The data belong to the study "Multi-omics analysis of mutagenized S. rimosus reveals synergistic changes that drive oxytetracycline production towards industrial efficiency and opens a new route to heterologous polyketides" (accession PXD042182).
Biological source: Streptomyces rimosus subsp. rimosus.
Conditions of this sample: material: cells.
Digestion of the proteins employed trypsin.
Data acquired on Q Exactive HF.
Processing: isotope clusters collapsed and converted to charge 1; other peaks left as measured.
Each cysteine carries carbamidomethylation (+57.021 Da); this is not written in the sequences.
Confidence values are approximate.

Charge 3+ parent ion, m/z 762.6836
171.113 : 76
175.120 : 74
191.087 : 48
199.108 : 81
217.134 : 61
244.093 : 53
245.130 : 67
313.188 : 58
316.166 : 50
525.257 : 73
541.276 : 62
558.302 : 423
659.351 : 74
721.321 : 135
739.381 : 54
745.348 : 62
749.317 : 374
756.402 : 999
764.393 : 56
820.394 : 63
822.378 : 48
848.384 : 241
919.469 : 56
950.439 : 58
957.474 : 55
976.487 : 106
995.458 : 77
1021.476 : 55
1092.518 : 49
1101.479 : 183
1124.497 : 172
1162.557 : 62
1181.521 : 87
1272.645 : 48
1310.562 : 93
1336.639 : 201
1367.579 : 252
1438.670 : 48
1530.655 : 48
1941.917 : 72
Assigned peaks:
* 175.120 = y1
* 558.302 = y5
* 659.351 = y6
* 756.402 = y7
* 919.469 = y8
* 976.487 = y9
* 1162.557 = y11
* 1438.670 = y13
* 749.317 = b7
* 848.384 = b8
* 995.458 = b9
* 1124.497 = b10
* 1181.521 = b11
* 1310.562 = b12
* 1367.579 = b13
* 1530.655 = b14
* 541.276 = y5-NH3
* 739.381 = y7-NH3
* 721.321 = a7
* 820.394 = a8
* 171.113 = LG internal
* 199.108 = PT internal
* 244.093 = GEG internal
ID: CGSHLGHVFEGEGYPTPTGQR - almost certain, 99%
Modified residues: only the fixed ones
Chemical formula: C98H144N30O32S
Calculated monoisotopic mass: 2285.0284 Da
Matched intensity: 75%
Backbone bonds with an ion: 11 of 20
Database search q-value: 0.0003
Protein match: peptide-methionine (R)-S-oxide reductase (msrB, A0ABY3Z119)